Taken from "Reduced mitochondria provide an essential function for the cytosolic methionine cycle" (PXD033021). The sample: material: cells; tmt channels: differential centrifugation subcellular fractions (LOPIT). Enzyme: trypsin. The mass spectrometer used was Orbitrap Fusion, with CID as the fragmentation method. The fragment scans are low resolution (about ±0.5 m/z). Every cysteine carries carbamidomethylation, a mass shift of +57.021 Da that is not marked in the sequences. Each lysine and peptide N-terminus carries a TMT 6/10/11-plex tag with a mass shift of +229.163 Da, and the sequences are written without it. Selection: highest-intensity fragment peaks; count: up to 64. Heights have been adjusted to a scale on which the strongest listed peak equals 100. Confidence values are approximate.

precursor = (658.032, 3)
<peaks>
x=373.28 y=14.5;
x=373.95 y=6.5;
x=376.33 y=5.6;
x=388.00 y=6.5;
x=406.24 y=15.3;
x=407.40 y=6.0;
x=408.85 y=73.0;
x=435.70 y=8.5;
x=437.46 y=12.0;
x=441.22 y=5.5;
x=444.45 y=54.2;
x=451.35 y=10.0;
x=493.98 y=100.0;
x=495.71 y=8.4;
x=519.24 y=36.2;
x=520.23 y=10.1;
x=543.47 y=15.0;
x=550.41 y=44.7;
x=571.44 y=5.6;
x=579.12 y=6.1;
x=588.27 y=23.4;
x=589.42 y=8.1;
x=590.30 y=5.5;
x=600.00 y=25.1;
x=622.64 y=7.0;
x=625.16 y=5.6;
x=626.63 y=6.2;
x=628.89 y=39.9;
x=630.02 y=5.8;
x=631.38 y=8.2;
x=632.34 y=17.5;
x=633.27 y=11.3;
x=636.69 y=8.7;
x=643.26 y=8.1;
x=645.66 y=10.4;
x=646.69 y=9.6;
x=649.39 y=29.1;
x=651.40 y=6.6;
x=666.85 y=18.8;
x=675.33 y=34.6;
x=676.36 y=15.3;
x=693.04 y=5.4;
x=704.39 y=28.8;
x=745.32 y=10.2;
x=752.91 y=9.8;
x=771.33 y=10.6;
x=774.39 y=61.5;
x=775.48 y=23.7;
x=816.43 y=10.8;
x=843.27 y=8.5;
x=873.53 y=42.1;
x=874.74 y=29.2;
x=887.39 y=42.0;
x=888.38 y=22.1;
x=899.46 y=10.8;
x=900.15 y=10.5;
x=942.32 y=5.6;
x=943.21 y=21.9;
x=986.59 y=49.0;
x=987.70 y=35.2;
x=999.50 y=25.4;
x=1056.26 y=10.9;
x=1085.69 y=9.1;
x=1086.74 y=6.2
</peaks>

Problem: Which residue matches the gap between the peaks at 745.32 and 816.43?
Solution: They sit 71.11 apart, and that matches alanine (A) (residue mass 71.04).

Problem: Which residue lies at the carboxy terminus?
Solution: Arginine, R.

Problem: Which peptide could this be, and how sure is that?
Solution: ATNDNAAVLVVSHYLR
Reliability: 99%
Alternatives: none in contention

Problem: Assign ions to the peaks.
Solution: y3 +YLR 451.35, y4 +H 588.27, y5 +S 675.33, y6 +V 774.39, y7 +V 873.53, y7 2+ 437.46, y8 +L 986.59, y9 +V 1085.69, y9 2+ 543.47, y10 2+ +A 579.12, b4 631.38, b5 +N 745.32, b6 +A 816.43, b6 2+ 408.85, b7 +A 887.39, b9 2+ +VL 550.41, b10 2+ +V 600.00, b11 2+ +V 649.39, b12 2+ +S 693.04, b15 2+ +HYL 899.46, y8 2+ or b8 2+ 493.98, y4 isotope 589.42, y5 isotope 676.36, y6 isotope 775.48, b7 isotope 888.38, y8 isotope 987.70, y9 isotope 1086.74

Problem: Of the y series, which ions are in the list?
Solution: y3, y4, y5, y6, y7, y8, y9 and y10.

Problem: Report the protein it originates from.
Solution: 26S proteasome non-ATPase regulatory subunit 7 B (PAPYR_5107, A0ABQ8UIJ9), residues 277 to 292.